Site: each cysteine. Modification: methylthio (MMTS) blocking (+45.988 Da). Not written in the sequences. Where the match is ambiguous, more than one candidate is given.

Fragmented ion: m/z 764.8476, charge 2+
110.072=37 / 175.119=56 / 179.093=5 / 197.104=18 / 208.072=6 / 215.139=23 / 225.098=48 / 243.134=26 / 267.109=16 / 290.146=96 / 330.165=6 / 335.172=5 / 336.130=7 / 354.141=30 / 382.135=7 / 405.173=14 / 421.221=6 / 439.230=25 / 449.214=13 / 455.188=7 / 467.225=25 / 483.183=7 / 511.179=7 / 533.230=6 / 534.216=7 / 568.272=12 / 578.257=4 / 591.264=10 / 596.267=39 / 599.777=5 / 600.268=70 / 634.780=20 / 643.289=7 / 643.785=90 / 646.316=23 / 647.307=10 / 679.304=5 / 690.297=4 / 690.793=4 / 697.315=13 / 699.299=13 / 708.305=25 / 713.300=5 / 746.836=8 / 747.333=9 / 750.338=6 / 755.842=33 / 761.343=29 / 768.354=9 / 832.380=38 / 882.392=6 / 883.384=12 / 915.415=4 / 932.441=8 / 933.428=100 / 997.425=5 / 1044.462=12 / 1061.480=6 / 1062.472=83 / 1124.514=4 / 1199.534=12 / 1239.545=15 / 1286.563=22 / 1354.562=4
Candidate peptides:
- IESHETAN(+0.98)LQDDR (leaning)
- IESHETANLQ(+0.98)DDR (doubtful)
Taxon: Homo sapiens
Observed mass: 1527.681 Da
Peaks accounted for for the first candidate: [(110.072, "immonium H"), (175.119, "y1"), (197.104, "SH-CO internal"), (215.139, "a2"), (225.098, "SH internal"), (243.134, "b2"), (267.109, "HE internal"), (290.146, "y2"), (330.165, "b3"), (336.130, "ESH-H2O internal"), (354.141, "ESH internal"), (405.173, "y3"), (439.230, "a4"), (449.214, "b4-H2O"), (455.188, "SHET internal"), (467.225, "b4"), (483.183, "ESHE internal"), (533.230, "y4"), (568.272, "a5"), (578.257, "b5-H2O"), (591.264, "y10-H2O^2+"), (596.267, "b5"), (600.268, "y10^2+"), (634.780, "y11-H2O^2+"), (643.785, "y11^2+"), (646.316, "y5"), (679.304, "b6-H2O"), (697.315, "b6"), (699.299, "y12-H2O^2+"), (708.305, "y12^2+"), (750.338, "b7-H2O"), (755.842, "parent-H2O^2+"), (761.343, "y6"), (768.354, "b7"), (832.380, "y7"), (883.384, "b8"), (915.415, "y8-H2O"), (933.428, "y8"), (1044.462, "y9-H2O"), (1062.472, "y9"), (1124.514, "b10"), (1199.534, "y10"), (1239.545, "b11"), (1286.563, "y11")]

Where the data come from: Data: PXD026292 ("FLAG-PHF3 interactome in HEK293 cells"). The biological material was derived from Homo sapiens. Experimental condition: strain: HEK293T; material: cells (anti-FLAG immunoprecipitate); time: 48 h after transfection. The digestion used trypsin. Spectra were acquired by HCD fragmentation; the instrument was Q Exactive.